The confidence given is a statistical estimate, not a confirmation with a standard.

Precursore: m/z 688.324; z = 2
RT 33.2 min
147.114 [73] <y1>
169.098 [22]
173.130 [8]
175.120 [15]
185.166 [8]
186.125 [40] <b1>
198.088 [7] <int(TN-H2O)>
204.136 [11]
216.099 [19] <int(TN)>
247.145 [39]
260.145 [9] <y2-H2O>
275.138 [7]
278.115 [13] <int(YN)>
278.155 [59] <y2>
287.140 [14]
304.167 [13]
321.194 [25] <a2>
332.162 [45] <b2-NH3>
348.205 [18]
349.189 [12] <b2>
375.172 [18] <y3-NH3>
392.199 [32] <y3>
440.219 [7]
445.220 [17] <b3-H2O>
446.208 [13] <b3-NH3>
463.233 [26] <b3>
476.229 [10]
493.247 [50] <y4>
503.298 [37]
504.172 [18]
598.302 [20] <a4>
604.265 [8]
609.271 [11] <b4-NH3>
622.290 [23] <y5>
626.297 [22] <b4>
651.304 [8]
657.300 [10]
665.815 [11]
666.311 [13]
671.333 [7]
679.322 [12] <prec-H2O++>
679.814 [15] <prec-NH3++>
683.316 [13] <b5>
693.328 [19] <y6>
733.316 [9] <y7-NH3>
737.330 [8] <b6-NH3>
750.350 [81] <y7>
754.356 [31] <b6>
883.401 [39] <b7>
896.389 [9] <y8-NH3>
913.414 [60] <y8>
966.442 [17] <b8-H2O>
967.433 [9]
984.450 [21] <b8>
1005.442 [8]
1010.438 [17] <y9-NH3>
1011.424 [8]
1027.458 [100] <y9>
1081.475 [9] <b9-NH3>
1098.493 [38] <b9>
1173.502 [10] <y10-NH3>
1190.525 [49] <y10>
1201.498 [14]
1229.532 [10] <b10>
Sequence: [+57.0215]-KYNYGAETNMK
How sure: likely, 75%
Close rivals: K[+57.0215]YNYGAETNMK (long shot, 15%)
Same sequence; the site is what is uncertain.
Protein's organism: Bombyx mori
Neutral mass: 1374.633 Da

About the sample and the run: Organism(s): Bombyx mori. Conditions of this sample: material: whole animal; time: egg, freshly laid (white); stage: egg. The peptides result from digestion with trypsin. Spectra were recorded on Orbitrap Exploris 480 using HCD fragmentation.